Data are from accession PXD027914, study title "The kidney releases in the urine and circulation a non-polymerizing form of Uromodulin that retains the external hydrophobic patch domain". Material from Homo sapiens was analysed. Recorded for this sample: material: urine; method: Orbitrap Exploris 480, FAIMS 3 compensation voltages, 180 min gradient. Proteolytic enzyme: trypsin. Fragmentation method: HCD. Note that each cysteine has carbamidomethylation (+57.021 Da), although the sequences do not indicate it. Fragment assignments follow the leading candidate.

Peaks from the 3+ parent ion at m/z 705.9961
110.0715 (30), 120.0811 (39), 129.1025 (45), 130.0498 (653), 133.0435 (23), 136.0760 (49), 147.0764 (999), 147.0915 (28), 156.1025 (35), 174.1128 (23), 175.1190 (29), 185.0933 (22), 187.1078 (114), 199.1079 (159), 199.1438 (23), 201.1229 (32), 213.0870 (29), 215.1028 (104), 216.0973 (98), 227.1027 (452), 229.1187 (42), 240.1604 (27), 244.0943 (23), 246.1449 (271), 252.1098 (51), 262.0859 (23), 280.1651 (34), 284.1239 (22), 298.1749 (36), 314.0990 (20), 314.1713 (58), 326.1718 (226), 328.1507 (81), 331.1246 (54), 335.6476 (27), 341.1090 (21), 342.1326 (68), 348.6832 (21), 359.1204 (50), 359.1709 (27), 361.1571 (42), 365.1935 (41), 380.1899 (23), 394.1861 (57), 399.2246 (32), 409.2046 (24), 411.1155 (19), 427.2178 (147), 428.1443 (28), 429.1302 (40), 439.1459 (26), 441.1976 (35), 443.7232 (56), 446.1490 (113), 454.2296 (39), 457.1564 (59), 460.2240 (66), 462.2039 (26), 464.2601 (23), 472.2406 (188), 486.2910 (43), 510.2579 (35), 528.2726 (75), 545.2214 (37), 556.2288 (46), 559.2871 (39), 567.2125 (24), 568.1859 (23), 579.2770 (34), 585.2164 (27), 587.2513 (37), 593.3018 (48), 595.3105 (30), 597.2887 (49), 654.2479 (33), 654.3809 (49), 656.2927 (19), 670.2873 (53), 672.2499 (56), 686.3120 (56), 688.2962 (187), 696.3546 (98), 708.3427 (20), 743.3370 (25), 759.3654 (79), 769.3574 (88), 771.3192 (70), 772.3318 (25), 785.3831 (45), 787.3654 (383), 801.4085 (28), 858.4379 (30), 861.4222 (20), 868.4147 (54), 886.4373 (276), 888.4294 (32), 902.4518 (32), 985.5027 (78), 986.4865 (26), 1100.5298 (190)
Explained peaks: 147.0764 -> y(1), 246.1449 -> y(2), 472.2406 -> y(4), 199.1079 -> b(2), 328.1507 -> b(3), 427.2178 -> b(4), 688.2962 -> b(6), 787.3654 -> b(7), 886.4373 -> b(8), 985.5027 -> b(9), 1100.5298 -> b(10), 130.0498 -> y(1)-NH3, 229.1187 -> y(2)-NH3, 454.2296 -> y(4)-H2O, 409.2046 -> b(4)-H2O, 510.2579 -> b(5)-H2O, 670.2873 -> b(6)-H2O, 769.3574 -> b(7)-H2O, 399.2246 -> a(4), 858.4379 -> a(8), 185.0933 -> internal DP-CO, 187.1078 -> internal VS, 199.1438 -> internal VV, 201.1229 -> internal VT, 213.0870 -> internal DP, 215.1028 -> internal VD, 216.0973 -> internal SQ, 227.1027 -> internal PE, 244.0943 -> internal QD, 262.0859 -> internal TC, 314.1713 -> internal VVD, 326.1718 -> internal PEV, 331.1246 -> internal SQD, 342.1326 -> internal DPE, 359.1204 -> internal QDD, 361.1571 -> internal VTC, 441.1976 -> internal DPEV, 446.1490 -> internal SQDD, 457.1564 -> internal DDPE, 460.2240 -> internal VTCV, 587.2513 -> internal PEVTC, 133.0435 -> immonium C(cam)
Assignment: TPEVTCVVVDVSQDDPEVQ (0.99)
PTMs: only the fixed ones
Mass error: -0.6 ppm
Matched intensity: 73%
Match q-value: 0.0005
Precursor neutral mass: 2114.966 Da
Cleavage: one end was not made by the enzyme
Order taken from the database: T1-P2, T5-C6, V11-D15, P16-E17